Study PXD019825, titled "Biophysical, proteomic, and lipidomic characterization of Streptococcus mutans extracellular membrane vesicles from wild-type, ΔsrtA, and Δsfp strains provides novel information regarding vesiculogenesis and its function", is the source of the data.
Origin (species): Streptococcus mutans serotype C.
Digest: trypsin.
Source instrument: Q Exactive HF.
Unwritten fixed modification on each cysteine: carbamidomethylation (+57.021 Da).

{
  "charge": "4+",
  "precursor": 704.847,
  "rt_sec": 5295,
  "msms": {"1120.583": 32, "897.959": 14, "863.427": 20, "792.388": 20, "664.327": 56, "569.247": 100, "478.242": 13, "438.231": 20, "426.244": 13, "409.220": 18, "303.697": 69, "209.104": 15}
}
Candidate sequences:
1) HASICPASAQAFENLVKEAGAPEGSFK (90%)
Mods: only the fixed ones
Formula: C123H190N34O40S
Calculated monoisotopic mass: 2815.3599 Da
Backbone bonds with an ion: 8 of 26
Taxon: Streptococcus mutans
Measured neutral mass: 2815.359 Da
Residues whose order the peaks leave open: H1-A2, S3-I4, P6-V16, K17-E18, G20-A21, P22-E23, G24-K27
What each peak is:
| m/z | ion |
|---|---|
| 569.25 | b5 |
| 664.33 | y6 |
| 1120.58 | y11 |
| 863.43 | y9 |
| 792.39 | y8 |
| 438.23 | y4 |
| 409.22 | b4 |
| 209.10 | b2 |